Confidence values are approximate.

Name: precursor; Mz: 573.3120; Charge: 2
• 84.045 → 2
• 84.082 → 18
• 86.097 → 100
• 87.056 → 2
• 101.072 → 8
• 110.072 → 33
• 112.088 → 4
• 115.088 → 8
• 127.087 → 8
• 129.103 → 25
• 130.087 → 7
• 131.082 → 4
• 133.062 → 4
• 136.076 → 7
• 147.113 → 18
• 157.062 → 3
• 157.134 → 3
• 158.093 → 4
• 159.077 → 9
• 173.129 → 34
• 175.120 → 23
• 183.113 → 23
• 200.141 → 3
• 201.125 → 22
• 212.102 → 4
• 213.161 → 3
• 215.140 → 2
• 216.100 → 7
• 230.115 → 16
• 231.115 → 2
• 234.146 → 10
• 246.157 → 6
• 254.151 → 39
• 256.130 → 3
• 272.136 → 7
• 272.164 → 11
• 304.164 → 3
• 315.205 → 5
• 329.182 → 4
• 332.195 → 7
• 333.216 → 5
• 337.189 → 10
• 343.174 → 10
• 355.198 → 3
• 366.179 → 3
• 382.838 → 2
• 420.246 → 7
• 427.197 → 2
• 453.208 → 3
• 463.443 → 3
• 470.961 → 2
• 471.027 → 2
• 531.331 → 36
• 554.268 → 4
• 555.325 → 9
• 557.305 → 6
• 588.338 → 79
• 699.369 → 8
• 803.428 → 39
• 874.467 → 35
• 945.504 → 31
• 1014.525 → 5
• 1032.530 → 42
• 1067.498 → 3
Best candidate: ISAASQPASVSK (prob. 0.99)
Elemental formula: C48H84N14O18
Calculated monoisotopic mass: 1144.6088 Da
Precursor error: +0.6 ppm
Bonds covered: 9 of 11
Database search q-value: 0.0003
Precursor neutral mass: 1144.609 Da
Annotated peaks: 84.045: imm Q-NH3 | 84.082: imm K-NH3 | 86.097: imm L/I | 101.072: imm Q | 129.103: y(1)-H2O | 130.087: y(1)-NH3 | 131.082: int. SA-CO | 147.113: y(1) | 159.077: int. SA | 173.129: a(2) | 183.113: b(2)-H2O | 201.125: b(2) | 212.102: int. SAA-H2O | 216.100: int. SQ | 230.115: int. SAA | 234.146: y(2) | 254.151: b(3)-H2O | 256.130: int. PAS | 272.164: b(3) | 315.205: y(3)-H2O | 333.216: y(3) | 355.198: int. PASV | 420.246: y(4) | 588.338: y(6) | 699.369: y(7)-NH3 | 803.428: y(8) | 874.467: y(9) | 945.504: y(10) | 1014.525: y(11)-H2O | 1032.530: y(11)

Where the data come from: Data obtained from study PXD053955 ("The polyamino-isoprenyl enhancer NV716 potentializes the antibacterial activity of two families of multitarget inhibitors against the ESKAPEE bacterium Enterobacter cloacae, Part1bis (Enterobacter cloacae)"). The sample was prepared from Enterobacter cloacae. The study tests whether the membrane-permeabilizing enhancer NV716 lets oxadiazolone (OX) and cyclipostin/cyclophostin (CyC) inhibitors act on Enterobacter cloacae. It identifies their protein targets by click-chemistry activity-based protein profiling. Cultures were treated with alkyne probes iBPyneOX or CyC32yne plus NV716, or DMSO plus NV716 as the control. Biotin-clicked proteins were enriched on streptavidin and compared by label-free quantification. The sample: strain: ATCC 23355; material: cell lysate; extract: streptavidin enrichment of click-labelled proteins. Cleavage enzyme: trypsin. Instrument = Q Exactive Plus. Multiply charged fragments may be listed at their singly charged m/z, since the data were charge-deconvoluted.